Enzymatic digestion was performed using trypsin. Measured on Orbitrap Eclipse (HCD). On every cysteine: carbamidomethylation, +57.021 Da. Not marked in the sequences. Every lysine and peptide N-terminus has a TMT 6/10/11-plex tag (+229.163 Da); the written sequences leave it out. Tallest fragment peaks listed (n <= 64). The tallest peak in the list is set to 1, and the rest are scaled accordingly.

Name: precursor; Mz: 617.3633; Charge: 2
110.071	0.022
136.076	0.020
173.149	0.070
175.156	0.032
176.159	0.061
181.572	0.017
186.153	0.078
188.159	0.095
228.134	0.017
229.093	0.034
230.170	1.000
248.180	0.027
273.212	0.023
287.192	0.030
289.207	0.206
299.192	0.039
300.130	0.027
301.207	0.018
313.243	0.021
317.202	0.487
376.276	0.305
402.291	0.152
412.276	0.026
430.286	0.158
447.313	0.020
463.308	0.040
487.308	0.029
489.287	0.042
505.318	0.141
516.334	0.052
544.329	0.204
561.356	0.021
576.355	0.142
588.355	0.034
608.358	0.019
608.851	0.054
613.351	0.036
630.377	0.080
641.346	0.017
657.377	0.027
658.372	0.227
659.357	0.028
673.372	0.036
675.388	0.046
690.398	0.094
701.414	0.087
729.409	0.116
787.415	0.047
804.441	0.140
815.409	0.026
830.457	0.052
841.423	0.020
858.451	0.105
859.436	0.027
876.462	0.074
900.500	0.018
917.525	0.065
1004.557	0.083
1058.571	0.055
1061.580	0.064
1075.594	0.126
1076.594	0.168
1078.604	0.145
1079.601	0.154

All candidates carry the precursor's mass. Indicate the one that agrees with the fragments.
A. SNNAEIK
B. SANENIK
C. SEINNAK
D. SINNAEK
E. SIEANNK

D = SINNAEK.

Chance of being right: 0.99
Matched peaks: 376.276 y1 +K; 505.318 y2 +E; 576.355 y3 +A; 690.398 y4 +N; 804.441 y5 +N; 917.525 y6 +I; 317.202 b1 +S; 430.286 b2 +I; 544.329 b3 +N; 658.372 b4 +N; 729.409 b5 +A; 858.451 b6 +E; 487.308 y2-18; 673.372 y4-17; 787.415 y5-17; 900.500 y6-17; 412.276 b2-18; 641.346 b4-17; 841.423 b6-17; 289.207 a1; 402.291 a2; 516.334 a3; 630.377 a4; 701.414 a5; 830.457 a6; 608.358 precursor-18^2; 608.851 precursor-17^2; 228.134 internal-IN; 229.093 internal-NN; 300.130 internal-NNA; 230.170 whole tag